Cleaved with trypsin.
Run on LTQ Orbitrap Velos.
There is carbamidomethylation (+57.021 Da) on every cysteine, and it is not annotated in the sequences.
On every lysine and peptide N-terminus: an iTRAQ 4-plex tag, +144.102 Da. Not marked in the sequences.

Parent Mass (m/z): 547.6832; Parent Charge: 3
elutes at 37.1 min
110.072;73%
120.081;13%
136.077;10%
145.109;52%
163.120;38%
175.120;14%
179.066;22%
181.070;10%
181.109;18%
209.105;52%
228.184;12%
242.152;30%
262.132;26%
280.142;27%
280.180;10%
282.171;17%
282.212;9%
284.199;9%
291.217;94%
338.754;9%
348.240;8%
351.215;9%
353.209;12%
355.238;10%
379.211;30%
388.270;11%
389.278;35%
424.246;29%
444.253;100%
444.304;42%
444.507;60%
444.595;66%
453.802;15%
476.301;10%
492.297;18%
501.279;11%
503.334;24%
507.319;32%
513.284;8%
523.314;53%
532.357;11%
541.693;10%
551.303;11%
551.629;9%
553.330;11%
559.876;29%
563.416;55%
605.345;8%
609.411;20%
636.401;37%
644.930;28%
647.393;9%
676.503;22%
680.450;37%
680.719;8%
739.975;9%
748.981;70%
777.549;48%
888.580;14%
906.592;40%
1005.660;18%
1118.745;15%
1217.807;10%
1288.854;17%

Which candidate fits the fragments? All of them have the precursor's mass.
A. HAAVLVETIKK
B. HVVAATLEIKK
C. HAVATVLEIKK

(A)
For the b and y ions, the match counts are 23 for A, 7 for B and 13 for C.

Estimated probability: 99%
Fragment assignments:
* 291.217 = y1
* 563.416 = y2
* 282.212 = y2^2
* 676.503 = y3
* 338.754 = y3^2
* 777.549 = y4
* 389.278 = y4^2
* 906.592 = y5
* 453.802 = y5^2
* 1005.660 = y6
* 503.334 = y6^2
* 1118.745 = y7
* 559.876 = y7^2
* 1217.807 = y8
* 609.411 = y8^2
* 1288.854 = y9
* 644.930 = y9^2
* 680.450 = y10^2
* 282.171 = b1
* 353.209 = b2
* 424.246 = b3
* 523.314 = b4
* 636.401 = b5
* 888.580 = y5-18
* 242.152 = internal AAV
* 284.199 = internal AVL
* 355.238 = internal AAVL
* 110.072 = H immonium
* 145.109 = whole tag